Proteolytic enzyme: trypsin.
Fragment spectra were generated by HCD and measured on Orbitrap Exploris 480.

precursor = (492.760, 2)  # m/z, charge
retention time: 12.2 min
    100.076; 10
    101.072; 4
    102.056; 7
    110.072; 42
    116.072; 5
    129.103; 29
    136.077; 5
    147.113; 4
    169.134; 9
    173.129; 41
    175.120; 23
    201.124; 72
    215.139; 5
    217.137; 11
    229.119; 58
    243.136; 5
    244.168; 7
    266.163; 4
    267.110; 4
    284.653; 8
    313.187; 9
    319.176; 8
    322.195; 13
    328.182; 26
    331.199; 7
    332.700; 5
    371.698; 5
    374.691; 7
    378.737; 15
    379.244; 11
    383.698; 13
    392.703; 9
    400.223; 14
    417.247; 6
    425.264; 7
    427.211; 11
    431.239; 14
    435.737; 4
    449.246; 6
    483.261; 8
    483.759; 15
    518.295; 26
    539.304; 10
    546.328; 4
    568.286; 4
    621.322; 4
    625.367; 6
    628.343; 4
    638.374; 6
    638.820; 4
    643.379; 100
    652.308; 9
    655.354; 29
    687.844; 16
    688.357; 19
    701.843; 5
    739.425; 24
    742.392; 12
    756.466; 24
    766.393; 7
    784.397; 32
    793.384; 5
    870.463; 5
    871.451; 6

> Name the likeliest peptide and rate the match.
SLEHTLER [very strong]

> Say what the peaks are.
imm E 102.056, imm H 110.072, a2 173.129, y1 175.120, b2 201.124, y5-H2O²⁺ 319.176, y5²⁺ 328.182, y6-H2O²⁺ 383.698, y6²⁺ 392.703, y3-NH3 400.223, y3 417.247, y7²⁺ 449.246, precursor-H2O²⁺ 483.759, y4 518.295, y5 655.354, y6-H2O 766.393, y6 784.397

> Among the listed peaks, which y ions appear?
y1, y3, y4, y5, y6 and y7.

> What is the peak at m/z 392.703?
Ion y6²⁺ is the peak at m/z 392.703: the last 6 residues (EHTLER), charge 2+.